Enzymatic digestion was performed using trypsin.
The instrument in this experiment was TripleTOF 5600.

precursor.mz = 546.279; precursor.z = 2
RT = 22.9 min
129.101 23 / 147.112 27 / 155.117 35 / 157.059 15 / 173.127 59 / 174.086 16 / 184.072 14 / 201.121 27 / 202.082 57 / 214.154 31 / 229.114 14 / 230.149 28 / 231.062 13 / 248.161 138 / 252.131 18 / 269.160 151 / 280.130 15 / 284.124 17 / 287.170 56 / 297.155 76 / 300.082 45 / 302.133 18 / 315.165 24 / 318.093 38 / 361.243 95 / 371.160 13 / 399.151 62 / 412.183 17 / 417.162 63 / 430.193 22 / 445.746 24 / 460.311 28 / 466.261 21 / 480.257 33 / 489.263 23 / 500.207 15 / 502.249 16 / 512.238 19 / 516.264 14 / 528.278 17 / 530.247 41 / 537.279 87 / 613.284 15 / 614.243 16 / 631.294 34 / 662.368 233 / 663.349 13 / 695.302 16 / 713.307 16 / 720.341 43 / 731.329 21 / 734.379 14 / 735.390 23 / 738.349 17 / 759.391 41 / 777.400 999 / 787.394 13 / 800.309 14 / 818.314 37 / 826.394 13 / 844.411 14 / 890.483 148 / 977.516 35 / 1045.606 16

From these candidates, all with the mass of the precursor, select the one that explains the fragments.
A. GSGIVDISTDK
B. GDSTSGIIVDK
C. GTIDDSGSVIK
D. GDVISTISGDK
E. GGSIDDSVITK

Candidate E, GGSIDDSVITK. Matching the b and y ions to the spectrum gives 6 for A, 1 for B, 1 for C, 1 for D and 15 for E.

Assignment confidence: very high, 99%
Fragment annotation: 777.400 = y7; 662.368 = y6; 890.483 = y8; 248.161 = y2; 361.243 = y3; 537.279 = p-H2O^2; 297.155 = b4-H2O; 417.162 = internal DDSV; 202.082 = b3; 287.170 = a4; 300.082 = internal DDS-H2O; 759.391 = y7-H2O; 318.093 = internal DDS; 977.516 = y9; 480.257 = y9-H2O^2; 230.149 = y2-H2O; 460.311 = y4; 147.112 = y1; 445.746 = y8^2; 315.165 = b4; 129.101 = y1-H2O; 489.263 = y9^2; 430.193 = b5; 731.329 = b8; 302.133 = internal DSV; 412.183 = b5-H2O; 284.124 = internal DSV-H2O; 174.086 = a3; 614.243 = b7-H2O; 713.307 = b8-H2O; 184.072 = b3-H2O; 844.411 = b9; 231.062 = internal DD; 826.394 = b9-H2O